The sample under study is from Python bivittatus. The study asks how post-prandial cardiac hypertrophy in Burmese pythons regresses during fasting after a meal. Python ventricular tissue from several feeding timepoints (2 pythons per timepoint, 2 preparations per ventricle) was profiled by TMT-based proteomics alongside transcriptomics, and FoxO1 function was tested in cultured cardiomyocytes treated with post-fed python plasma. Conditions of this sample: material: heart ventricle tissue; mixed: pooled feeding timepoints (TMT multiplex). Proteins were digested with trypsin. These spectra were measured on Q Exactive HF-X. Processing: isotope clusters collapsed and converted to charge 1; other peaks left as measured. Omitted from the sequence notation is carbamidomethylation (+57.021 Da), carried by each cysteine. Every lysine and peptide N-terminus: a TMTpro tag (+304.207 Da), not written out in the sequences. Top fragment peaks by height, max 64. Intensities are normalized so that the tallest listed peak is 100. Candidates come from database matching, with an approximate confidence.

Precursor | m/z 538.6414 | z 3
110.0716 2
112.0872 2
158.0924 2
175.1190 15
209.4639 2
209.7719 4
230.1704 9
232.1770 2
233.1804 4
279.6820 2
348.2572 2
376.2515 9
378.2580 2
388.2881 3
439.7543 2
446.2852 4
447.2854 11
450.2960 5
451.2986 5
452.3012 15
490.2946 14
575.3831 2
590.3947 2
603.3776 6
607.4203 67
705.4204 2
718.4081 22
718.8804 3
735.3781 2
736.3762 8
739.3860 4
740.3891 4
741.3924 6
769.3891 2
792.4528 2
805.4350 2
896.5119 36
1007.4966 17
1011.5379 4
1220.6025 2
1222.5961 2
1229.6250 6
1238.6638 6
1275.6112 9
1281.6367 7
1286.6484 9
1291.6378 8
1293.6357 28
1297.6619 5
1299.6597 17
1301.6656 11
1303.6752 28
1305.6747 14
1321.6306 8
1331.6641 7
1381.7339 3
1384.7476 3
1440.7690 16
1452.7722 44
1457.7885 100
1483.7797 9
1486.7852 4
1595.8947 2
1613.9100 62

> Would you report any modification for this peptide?
No modifications to list.

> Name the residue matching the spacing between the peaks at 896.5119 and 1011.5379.
The gap is 115.0260, which matches aspartate (D), residue mass 115.0269.

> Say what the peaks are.
y1 +R at 175.1190 | y2 +K at 607.4203 | y5 +SSD at 896.5119 | y6 +D at 1011.5379 | y8 +NI at 1238.6638 | b1 +A at 376.2515 | b2 +N at 490.2946 | b3 +I at 603.3776 | b4 +D at 718.4081 | b5 +S at 805.4350 | b7 +SD at 1007.4966 | y1-NH3 at 158.0924 | y2-NH3 at 590.3947 | y3-NH3 at 705.4204 | y4-NH3 at 792.4528 | y5-H2O++ at 439.7543 | a1 at 348.2572 | a3 at 575.3831 | prec at 1613.9100 | imm R-NH3 at 112.0872

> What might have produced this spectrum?
ANIDSSDKR
Estimated confidence: 99%
Could also be: -

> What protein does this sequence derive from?
Titin (TTN, A0A9F5I8Y1), residues 25523 to 25531.

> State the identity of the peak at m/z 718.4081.
The ion b4 accounts for m/z 718.4081: the first 4 residues (ANID), charge 1+.

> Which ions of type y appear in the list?
y1, y2, y5, y6 and y8.

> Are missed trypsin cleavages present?
Missed cleavages: 1; C-terminal to K8.